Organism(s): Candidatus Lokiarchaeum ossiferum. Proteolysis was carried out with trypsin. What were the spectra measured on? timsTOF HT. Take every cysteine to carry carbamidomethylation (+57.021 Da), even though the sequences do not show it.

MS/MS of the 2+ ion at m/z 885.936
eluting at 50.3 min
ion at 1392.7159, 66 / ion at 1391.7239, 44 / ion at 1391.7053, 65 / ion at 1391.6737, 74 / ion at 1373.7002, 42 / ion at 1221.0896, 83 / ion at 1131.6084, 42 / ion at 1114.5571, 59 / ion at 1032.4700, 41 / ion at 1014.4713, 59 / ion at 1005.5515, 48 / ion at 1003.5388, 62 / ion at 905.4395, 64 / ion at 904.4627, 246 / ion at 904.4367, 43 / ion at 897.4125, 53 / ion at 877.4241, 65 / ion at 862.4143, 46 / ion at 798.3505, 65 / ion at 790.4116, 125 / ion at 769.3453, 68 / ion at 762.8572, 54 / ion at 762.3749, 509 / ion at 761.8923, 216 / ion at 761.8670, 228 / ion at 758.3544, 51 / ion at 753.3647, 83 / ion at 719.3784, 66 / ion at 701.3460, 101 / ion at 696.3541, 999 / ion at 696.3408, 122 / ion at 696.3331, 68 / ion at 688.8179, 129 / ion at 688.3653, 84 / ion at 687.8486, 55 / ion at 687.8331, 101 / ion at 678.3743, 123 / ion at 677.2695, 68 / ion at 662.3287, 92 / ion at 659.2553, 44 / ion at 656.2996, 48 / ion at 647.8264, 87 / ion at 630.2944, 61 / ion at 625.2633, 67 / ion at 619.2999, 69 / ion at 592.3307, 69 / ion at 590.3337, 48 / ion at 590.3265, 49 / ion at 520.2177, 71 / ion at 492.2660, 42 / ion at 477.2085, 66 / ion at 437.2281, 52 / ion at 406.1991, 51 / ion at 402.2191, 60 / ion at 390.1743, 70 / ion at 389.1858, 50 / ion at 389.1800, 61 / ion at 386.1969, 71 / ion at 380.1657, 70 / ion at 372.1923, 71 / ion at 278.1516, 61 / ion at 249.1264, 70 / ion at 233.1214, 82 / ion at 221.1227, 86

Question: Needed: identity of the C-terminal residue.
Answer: Lysine, symbol K.

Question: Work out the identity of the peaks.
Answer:
| m/z | ion |
|---|---|
| 590.3337 | y6 |
| 719.3784 | y7 +E |
| 790.4116 | y8 +A |
| 904.4627 | y9 +N |
| 1003.5388 | y10 +V |
| 647.8264 | y12^2 +YQ |
| 1391.7053 | y13 +P |
| 696.3541 | y13^2 |
| 761.8670 | y14^2 +M |
| 249.1264 | b2 +TF |
| 380.1657 | b3 +M |
| 477.2085 | b4 +P |
| 1114.5571 | y11-NH3 |
| 1373.7002 | y13-H2O |
| 687.8331 | y13-NH3^2 |
| 753.3647 | y14-NH3^2 |
| 877.4241 | precursor-NH3^2 |
| 389.1858 | internal-PYQ |
| 1392.7159 | y13 13C |

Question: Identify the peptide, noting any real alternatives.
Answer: TFMPYQVNAEVMAAAK (confidence 0.99)

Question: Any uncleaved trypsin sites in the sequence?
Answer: The peptide contains none.

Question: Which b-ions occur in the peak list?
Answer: b2, b3 and b4.

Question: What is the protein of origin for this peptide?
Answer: Ornithine carbamoyltransferase (NEF87_004675, A0ABY6HXZ8), residues 247 to 262.

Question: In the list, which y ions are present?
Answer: y6, y7, y8, y9, y10, y12, y13 and y14.